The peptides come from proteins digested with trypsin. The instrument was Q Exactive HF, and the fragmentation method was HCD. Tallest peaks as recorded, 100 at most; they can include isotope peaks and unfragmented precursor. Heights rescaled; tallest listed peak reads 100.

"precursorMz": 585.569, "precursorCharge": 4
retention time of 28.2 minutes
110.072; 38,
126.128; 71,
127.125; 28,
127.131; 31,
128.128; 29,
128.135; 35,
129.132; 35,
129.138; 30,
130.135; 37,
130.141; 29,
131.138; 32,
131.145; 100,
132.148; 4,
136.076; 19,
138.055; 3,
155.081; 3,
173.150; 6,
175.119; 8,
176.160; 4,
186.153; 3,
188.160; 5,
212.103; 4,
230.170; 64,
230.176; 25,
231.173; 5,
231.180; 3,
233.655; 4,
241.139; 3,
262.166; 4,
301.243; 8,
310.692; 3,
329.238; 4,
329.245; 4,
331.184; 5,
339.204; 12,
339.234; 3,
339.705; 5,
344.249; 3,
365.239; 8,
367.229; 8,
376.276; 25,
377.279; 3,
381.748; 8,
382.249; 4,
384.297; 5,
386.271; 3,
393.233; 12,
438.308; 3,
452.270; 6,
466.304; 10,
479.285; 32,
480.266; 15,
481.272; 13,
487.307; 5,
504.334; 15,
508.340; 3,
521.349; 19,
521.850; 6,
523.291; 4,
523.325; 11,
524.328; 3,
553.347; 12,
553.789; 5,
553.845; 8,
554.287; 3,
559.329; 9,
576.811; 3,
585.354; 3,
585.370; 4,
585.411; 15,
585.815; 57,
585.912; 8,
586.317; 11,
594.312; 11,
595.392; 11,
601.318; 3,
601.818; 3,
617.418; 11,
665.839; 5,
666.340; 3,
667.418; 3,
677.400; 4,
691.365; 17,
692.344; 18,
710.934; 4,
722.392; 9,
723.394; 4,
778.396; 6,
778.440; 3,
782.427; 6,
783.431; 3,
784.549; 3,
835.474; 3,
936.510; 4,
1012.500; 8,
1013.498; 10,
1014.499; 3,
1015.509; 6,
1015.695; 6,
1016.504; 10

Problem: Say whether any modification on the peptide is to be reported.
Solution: The answer is yes: a TMT 6/10/11-plex tag on the N-terminus and a TMT 6/10/11-plex tag on K16.

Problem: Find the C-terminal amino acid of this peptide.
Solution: K = lysine.

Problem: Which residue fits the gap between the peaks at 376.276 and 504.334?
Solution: They sit 128.058 apart, and that matches glutamine (Q) (residue mass 128.059).

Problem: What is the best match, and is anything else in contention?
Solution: [+229.1629]-HNPTVTGHQEQTYLQK[+229.1629] (prob. 98%)

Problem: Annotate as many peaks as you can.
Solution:
mz,ion
110.072,imm H
126.128,reporter
127.125,reporter
127.131,reporter
128.128,reporter
128.135,reporter
129.132,reporter
129.138,reporter
130.135,reporter
130.141,reporter
131.138,reporter
131.145,reporter
132.148,reporter isotope
136.076,imm Y
230.170,cleaved tag
231.173,cleaved tag isotope
241.139,b2(2+)
331.184,b4-H2O(2+)
339.234,a1
367.229,b1
376.276,y1
377.279,y1 isotope
487.307,y2-NH3
504.334,y2
601.318,b9(2+)
601.818,b9(2+) isotope
617.418,y3
665.839,b10(2+)
666.340,b10(2+) isotope
778.440,b5
936.510,b7

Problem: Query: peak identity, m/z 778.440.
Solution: m/z 778.440, ion b5, the first 5 residues (HNPTV), charge 1+.